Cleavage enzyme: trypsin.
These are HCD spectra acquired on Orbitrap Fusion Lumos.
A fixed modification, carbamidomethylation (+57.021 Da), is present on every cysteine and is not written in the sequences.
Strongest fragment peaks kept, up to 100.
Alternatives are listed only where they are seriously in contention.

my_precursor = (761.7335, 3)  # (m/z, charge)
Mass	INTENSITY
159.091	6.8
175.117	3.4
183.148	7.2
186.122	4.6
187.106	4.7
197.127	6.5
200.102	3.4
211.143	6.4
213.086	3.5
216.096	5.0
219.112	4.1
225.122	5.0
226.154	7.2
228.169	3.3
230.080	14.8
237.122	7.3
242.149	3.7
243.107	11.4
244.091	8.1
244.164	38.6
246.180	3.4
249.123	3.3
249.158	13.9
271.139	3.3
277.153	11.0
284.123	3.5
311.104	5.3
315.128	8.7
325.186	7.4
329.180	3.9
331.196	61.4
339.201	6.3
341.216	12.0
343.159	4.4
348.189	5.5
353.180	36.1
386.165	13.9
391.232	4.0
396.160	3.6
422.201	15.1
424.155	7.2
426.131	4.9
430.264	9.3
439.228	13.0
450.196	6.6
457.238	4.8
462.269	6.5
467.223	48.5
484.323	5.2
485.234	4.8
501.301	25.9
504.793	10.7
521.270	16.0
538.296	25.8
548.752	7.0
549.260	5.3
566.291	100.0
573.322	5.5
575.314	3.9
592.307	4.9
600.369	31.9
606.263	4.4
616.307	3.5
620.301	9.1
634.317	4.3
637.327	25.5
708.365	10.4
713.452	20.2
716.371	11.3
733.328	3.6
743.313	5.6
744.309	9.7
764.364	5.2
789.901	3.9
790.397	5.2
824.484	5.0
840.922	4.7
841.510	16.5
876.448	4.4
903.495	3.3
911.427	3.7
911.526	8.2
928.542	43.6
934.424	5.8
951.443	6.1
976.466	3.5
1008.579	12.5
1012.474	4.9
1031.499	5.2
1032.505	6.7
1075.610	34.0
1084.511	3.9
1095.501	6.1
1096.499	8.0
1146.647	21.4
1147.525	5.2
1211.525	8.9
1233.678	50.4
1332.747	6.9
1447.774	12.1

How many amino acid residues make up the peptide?
The peptide has 22 residues.

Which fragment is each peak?
y2 244.164
y3 331.196
y4 430.264
y5 501.301
y6 600.369
y7 713.452
y8 841.510
y9 928.542
y10 1075.610
y11 1146.647
y12 1233.678
y13 1332.747
y14 1447.774
b2 225.122
b3 353.180
b4 467.223
b5 566.291
b6 637.327
b7 708.365
b9 951.443
y2-H2O 226.154
y5-H2O 2+ 242.149
y8-NH3 824.484
b4-NH3 450.196
b5-NH3 549.260
b6-NH3 620.301
b9-NH3 934.424
b10-H2O 1032.505
a2 197.127
a3 325.186
a4 439.228
a5 538.296
internal-VS 187.106
internal-AQ 200.102
internal-SQ 216.096
internal-AF 219.112
internal-QN 243.107
internal-QD 244.091
internal-AAQ 271.139
internal-AQD 315.128
internal-SQI 329.180
internal-QIV 341.216
internal-QDV 343.159
internal-AAQD 386.165

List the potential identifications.
[-17.0265]-QLQNVAAQDVSAFSQIVAVSPK
ID confidence: very strong

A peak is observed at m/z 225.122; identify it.
It is b2 at m/z 225.122: the first 2 residues (QL), charge 1+.